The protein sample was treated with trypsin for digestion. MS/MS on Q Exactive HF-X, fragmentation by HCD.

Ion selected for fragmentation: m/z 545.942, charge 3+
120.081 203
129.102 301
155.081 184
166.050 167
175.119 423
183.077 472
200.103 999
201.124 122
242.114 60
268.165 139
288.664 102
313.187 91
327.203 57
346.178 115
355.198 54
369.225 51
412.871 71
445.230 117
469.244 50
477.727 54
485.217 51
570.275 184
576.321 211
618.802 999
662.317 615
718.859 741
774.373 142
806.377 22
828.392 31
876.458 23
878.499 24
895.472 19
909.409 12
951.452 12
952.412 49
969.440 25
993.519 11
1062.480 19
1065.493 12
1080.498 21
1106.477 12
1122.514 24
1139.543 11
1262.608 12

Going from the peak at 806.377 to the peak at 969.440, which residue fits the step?
The gap amounts to 163.063; the matching residue is tyrosine (Y) at residue mass 163.063.

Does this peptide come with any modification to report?
No, none to report.

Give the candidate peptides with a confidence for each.
AQLSPGLYDDSSARR
Confidence: 0.99
Next best: none

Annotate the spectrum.
| m/z | ion |
|---|---|
| 175.119 | y(1) |
| 576.321 | y(5) |
| 288.664 | y(5)++ |
| 346.178 | y(6)++ |
| 806.377 | y(7) |
| 969.440 | y(8) |
| 1139.543 | y(10) |
| 570.275 | y(10)++ |
| 618.802 | y(11)++ |
| 662.317 | y(12)++ |
| 718.859 | y(13)++ |
| 200.103 | b(2) |
| 313.187 | b(3) |
| 952.412 | y(8)-NH3 |
| 1065.493 | y(9)-NH3 |
| 1122.514 | y(10)-NH3 |
| 774.373 | y(14)-NH3++ |
| 183.077 | b(2)-NH3 |
| 155.081 | internal PG |
| 201.124 | internal LS |
| 242.114 | internal SPG |
| 268.165 | internal PGL |
| 355.198 | internal LSPG |

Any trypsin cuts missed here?
The number of missed sites is 1: after R14.